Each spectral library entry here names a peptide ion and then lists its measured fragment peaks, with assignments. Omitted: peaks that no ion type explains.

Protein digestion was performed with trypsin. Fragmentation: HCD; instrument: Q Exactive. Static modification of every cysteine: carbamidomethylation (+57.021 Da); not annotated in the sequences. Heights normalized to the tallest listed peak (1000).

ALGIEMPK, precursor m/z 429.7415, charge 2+
{70.066, 60} [imm P]
{84.045, 11} [imm E-H2O]
{84.081, 42} [imm K-NH3]
{86.097, 1000} [imm L/I]
{101.108, 14} [imm K]
{102.055, 21} [imm E]
{104.053, 12} [imm M]
{129.102, 62} [y1-H2O]
{130.086, 20} [y1-NH3]
{143.118, 92} [internal LG-CO]
{147.113, 76} [y1]
{157.133, 885} [a2]
{171.113, 121} [internal LG]
{185.128, 188} [b2]
{226.155, 72} [y2-H2O]
{242.150, 43} [b3]
{243.134, 11} [internal IE]
{244.165, 462} [y2]
{300.155, 153} [internal GIE]
{375.206, 69} [y3]
{486.237, 18} [y4-H2O]
{504.248, 53} [y4]
{617.330, 18} [y5]
{674.353, 263} [y6]
Match probability: 99%

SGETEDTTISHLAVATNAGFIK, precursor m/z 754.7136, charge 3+
{159.076, 102} [internal GE-CO]
{185.092, 205} [internal TT-H2O]
{187.071, 442} [internal GE]
{203.102, 225} [internal TT]
{213.087, 339} [internal ET-H2O]
{225.098, 247} [internal SH]
{231.097, 401} [internal ET]
{246.108, 124} [a3]
{251.150, 101} [internal HL]
{256.092, 158} [b3-H2O]
{260.196, 469} [y2]
{270.108, 117} [internal GET-H2O]
{274.103, 678} [b3]
{288.119, 128} [internal GET]
{328.113, 87} [internal TED-H2O]
{338.182, 240} [internal ISH]
{346.124, 135} [internal TED]
{357.140, 246} [b4-H2O]
{375.150, 215} [b4]
{407.265, 124} [y3]
{409.219, 146} [internal SHLA]
{464.286, 233} [y4]
{486.183, 141} [b5-H2O]
{535.323, 168} [y5]
{621.352, 171} [y12 2+]
{649.366, 205} [y6]
{664.869, 172} [y13 2+]
{750.414, 375} [y7]
{771.936, 100} [y15 2+]
{772.436, 128} [y15 2+ iso1]
{821.451, 744} [y8]
{879.971, 354} [y17 2+]
{920.519, 528} [y9]
{944.495, 239} [y18 2+]
{944.994, 386} [y18 2+ iso1]
{991.556, 1000} [y10]
{995.017, 345} [y19 2+]
{1104.641, 421} [y11]
{1241.702, 204} [y12]
{1328.731, 350} [y13]
Match probability: 99%

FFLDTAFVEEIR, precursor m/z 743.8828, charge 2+
{120.081, 1000} [imm F]
{158.092, 19} [y1-NH3]
{173.092, 17} [internal TA]
{175.119, 111} [y1]
{201.124, 29} [internal LD-CO]
{217.082, 25} [internal DT]
{219.113, 17} [internal AF]
{229.118, 39} [internal LD]
{233.165, 57} [internal FL-CO]
{261.159, 25} [internal FL]
{267.149, 625} [a2]
{270.108, 24} [internal DTA-H2O]
{271.176, 29} [y2-NH3]
{288.119, 20} [internal DTA]
{288.203, 108} [y2]
{295.144, 282} [b2]
{312.155, 24} [internal LDT-H2O]
{320.160, 21} [internal TAF]
{330.166, 36} [internal LDT]
{376.186, 51} [internal FLD]
{408.227, 14} [b3]
{417.245, 49} [y3]
{435.187, 21} [internal DTAF]
{523.255, 20} [b4]
{546.289, 75} [y4]
{645.356, 91} [y5]
{792.425, 201} [y6]
{863.462, 150} [y7]
{964.509, 216} [y8]
{1061.523, 38} [y9-H2O]
{1079.538, 267} [y9]
{1174.606, 33} [y10-H2O]
{1192.622, 277} [y10]
{1339.699, 24} [y11]
Match probability: 99%